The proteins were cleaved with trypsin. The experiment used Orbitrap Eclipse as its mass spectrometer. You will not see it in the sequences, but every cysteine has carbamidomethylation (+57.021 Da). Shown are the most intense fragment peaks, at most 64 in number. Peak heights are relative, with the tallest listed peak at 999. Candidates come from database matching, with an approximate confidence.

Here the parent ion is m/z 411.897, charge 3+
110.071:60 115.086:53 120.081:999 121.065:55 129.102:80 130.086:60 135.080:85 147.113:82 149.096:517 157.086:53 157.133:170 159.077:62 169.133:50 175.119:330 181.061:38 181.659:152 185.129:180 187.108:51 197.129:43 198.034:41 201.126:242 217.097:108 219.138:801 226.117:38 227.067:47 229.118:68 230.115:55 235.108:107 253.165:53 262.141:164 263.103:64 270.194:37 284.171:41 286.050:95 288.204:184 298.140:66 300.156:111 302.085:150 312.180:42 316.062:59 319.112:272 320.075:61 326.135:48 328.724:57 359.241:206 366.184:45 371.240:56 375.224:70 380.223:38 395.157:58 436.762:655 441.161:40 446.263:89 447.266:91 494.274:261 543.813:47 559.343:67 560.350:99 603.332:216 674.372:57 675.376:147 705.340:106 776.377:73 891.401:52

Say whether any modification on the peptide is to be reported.
No modifications to list.

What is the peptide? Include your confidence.
FVDIRPVTMR (99%)

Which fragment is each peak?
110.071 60 n/a
115.086 53 n/a
120.081 999 immonium F
121.065 55 n/a
129.102 80 n/a
130.086 60 n/a
135.080 85 n/a
147.113 82 n/a
149.096 517 n/a
157.086 53 n/a
157.133 170 n/a
159.077 62 n/a
169.133 50 n/a
175.119 330 y1
181.061 38 n/a
181.659 152 n/a
185.129 180 n/a
187.108 51 n/a
197.129 43 n/a
198.034 41 n/a
201.126 242 n/a
217.097 108 n/a
219.138 801 n/a
226.117 38 n/a
227.067 47 n/a
229.118 68 n/a
230.115 55 n/a
235.108 107 n/a
253.165 53 n/a
262.141 164 n/a
263.103 64 n/a
270.194 37 n/a
284.171 41 n/a
286.050 95 n/a
288.204 184 n/a
298.140 66 n/a
300.156 111 n/a
302.085 150 n/a
312.180 42 n/a
316.062 59 n/a
319.112 272 n/a
320.075 61 n/a
326.135 48 n/a
328.724 57 n/a
359.241 206 n/a
366.184 45 n/a
371.240 56 n/a
375.224 70 n/a
380.223 38 y6(2+)
395.157 58 n/a
436.762 655 y7(2+)
441.161 40 n/a
446.263 89 n/a
447.266 91 n/a
494.274 261 y8(2+)
543.813 47 y9(2+)
559.343 67 n/a
560.350 99 n/a
603.332 216 y5
674.372 57 n/a
675.376 147 n/a
705.340 106 n/a
776.377 73 n/a
891.401 52 n/a

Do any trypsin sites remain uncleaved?
No.

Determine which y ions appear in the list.
y1, y5, y6, y7, y8 and y9.

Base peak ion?
Identity of m/z 120.081: immonium F - the immonium ion of phenylalanine.